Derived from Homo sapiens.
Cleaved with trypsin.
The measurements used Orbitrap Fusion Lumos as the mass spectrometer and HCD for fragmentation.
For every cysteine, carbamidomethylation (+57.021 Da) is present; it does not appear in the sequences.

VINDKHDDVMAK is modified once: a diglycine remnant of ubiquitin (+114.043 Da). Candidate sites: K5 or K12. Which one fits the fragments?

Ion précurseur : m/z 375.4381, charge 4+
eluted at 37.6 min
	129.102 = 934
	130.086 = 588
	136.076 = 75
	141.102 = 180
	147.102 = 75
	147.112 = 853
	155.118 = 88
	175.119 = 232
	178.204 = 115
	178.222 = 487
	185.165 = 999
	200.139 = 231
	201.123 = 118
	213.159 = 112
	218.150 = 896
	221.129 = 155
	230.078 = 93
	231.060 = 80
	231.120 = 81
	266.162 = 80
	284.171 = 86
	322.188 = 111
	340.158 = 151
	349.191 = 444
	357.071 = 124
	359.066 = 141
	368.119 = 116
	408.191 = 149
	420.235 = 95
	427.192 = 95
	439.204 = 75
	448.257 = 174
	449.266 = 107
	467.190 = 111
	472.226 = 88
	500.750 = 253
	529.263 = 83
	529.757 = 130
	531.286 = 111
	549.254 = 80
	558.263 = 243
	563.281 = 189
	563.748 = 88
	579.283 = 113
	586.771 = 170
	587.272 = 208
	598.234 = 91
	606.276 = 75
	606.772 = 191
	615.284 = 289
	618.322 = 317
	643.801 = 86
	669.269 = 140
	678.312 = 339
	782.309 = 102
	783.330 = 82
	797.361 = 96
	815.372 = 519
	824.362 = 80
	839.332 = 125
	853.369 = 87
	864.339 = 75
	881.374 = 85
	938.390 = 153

It sits on K5: VINDK[GG]HDDVMAK. Checked against y1 at 147.112, y2 at 218.150 and y7 at 815.372: K5 fits, no fit for K12.

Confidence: firm, 99%
Annotation:
ion	m/z
y1	147.112
y2	218.150
y3	349.191
y4	448.257
y5	563.281
y6	678.312
y7	815.372
y7^2	408.191
y8^2	529.263
y9^2	586.771
y10^2	643.801
b2	213.159
y1-H2O	129.102
y1-NH3	130.086
y2-H2O	200.139
y2-NH3	201.123
y7-H2O	797.361
a2	185.165
internal ND	230.078
internal DD	231.060
internal HDD	368.119
internal HDDV	467.190
y9^2+i	587.272